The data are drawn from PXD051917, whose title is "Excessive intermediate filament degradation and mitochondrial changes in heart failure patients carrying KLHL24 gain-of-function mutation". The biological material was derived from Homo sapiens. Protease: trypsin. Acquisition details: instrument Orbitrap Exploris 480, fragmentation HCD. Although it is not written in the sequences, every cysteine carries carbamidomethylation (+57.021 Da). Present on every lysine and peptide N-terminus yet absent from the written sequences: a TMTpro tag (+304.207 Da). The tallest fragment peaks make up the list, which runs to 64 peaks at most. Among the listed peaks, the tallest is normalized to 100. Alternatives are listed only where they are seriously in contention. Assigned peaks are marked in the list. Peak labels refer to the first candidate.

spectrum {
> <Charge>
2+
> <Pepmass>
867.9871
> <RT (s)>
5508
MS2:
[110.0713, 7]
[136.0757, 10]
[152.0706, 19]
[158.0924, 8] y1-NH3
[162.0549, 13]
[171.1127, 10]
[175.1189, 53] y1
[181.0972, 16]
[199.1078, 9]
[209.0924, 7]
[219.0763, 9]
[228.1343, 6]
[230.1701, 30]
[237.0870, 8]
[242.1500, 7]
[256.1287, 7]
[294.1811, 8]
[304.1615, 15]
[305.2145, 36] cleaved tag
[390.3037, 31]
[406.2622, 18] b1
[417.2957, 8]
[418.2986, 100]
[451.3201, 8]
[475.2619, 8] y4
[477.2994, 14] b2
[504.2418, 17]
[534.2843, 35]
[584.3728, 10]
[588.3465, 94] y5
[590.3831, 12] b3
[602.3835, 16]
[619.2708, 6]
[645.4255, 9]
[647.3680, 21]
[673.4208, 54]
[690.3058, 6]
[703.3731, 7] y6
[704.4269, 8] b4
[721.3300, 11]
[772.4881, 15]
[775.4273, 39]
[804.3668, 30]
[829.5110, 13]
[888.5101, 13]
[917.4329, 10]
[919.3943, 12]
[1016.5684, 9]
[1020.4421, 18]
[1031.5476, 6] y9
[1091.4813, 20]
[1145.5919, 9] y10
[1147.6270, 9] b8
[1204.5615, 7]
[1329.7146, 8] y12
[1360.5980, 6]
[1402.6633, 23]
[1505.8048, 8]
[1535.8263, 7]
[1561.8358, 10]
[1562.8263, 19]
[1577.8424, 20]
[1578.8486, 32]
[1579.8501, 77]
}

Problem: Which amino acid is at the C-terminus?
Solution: Arginine, i.e. R.

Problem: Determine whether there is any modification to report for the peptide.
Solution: Negative.

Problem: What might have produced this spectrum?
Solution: TALNNTLDLSNVR (0.99)
Likely co-fragmented peptide: IPSAVGYQPTLATDM[+15.9949]GTM[+15.9949]QER [z=3] - y2 304.1615, b3 602.3835, b4 673.4208, b5 772.4881, b6 829.5110